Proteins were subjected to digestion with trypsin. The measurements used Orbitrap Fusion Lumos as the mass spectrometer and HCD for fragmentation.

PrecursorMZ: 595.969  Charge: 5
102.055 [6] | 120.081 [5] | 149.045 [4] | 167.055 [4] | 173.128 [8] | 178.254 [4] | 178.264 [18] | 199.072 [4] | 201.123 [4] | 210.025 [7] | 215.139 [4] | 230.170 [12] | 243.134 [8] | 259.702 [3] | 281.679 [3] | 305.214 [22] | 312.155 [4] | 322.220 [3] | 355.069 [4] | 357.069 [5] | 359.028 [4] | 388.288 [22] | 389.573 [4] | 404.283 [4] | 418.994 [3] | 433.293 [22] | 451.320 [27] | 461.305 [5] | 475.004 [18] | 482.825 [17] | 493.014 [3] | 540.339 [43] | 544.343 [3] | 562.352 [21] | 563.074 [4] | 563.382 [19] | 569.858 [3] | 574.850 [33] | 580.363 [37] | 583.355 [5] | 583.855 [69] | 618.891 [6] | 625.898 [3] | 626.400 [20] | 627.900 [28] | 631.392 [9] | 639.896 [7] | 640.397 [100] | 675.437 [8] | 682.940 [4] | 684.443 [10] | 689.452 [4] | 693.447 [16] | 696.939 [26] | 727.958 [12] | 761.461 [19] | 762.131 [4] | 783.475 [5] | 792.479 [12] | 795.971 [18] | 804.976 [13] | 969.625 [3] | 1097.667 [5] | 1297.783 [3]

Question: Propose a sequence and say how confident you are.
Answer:
#1 (+304.21)-QK(+304.21)VDSLLESLEK(+304.21)IEK(+304.21)	firm

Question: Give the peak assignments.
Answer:
102.055 → imm. E
173.128 → internal-SL-CO
201.123 → internal-SL
215.139 → internal-LE-CO
243.134 → internal-LE
281.679 → y2-H2O^2
305.214 → cleaved tag
433.293 → b2^2
451.320 → y1
482.825 → b3^2
540.339 → b4^2
562.352 → y2-H2O
563.382 → y4^2
574.850 → b5-H2O^2
580.363 → y2
583.855 → b5^2
618.891 → y5-H2O^2
627.900 → y5^2
631.392 → b6-H2O^2
640.397 → b6^2
675.437 → y3-H2O
684.443 → y6^2
693.447 → y3
696.939 → b7^2
727.958 → y7^2
761.461 → b8^2
783.475 → y8-H2O^2
792.479 → y8^2
795.971 → b9-H2O^2
804.976 → b9^2

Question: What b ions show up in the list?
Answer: b2, b3, b4, b5, b6, b7, b8 and b9.

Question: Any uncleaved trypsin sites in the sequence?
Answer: The missed-cleavage count is 2, with no cut after K2 and K12.

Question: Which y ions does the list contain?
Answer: y1, y2, y3, y4, y5, y6, y7 and y8.

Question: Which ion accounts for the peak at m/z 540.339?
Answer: The identity of the m/z 540.339 peak is b4^2: the first 4 residues (QKVD), charge 2+.